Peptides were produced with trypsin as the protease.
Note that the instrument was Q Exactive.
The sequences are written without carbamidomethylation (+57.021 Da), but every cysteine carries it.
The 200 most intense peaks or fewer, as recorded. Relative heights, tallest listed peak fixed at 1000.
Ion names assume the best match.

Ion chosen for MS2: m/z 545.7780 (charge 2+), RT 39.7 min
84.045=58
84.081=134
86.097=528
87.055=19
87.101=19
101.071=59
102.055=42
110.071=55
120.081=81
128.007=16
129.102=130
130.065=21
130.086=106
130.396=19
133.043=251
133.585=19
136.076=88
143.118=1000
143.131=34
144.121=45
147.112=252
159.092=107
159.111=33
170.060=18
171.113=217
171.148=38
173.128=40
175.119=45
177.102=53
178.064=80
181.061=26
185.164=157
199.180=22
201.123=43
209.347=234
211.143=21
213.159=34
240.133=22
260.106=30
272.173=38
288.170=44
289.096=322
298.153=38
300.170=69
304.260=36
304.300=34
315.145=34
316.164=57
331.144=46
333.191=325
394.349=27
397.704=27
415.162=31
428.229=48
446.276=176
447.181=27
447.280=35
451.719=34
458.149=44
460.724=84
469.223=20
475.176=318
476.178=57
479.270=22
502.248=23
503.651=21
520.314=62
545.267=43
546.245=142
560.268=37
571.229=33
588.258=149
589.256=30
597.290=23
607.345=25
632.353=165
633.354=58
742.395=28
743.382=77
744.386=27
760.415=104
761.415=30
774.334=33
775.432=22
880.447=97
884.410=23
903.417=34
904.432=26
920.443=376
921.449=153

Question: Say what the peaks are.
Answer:
- imm(Q-NH3), 84.045
- imm(K-NH3), 84.081
- imm(L/I), 86.097
- imm(L/I) M+1, 87.101
- imm(Q), 101.071
- y_1-H2O, 129.102
- y_1-NH3, 130.086
- imm(C(cam)), 133.043
- a_2, 143.118
- a_2 M+1, 144.121
- y_1, 147.112
- imm(W), 159.092
- b_2, 171.113
- internal-VC, 260.106
- internal-WL-CO, 272.173
- internal-CQ, 289.096
- internal-WL, 300.170
- internal-QW, 315.145
- y_2-NH3, 316.164
- b_3, 331.144
- y_2, 333.191
- internal-QWL, 428.229
- y_3, 446.276
- y_3 M+1, 447.280
- y_6²⁺, 460.724
- internal-CQW, 475.176
- internal-CQW M+1, 476.178
- internal-CQWL, 588.258
- y_4, 632.353
- y_4 M+1, 633.354
- y_5-NH3, 743.382
- y_5-NH3 M+1, 744.386
- y_5, 760.415
- y_5 M+1, 761.415
- y_6-NH3, 903.417
- y_6, 920.443
- y_6 M+1, 921.449

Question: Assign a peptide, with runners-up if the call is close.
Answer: AVCQWLWK
Reliability: 0.99
Other possibilities: none found

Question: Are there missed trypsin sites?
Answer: Zero missed sites.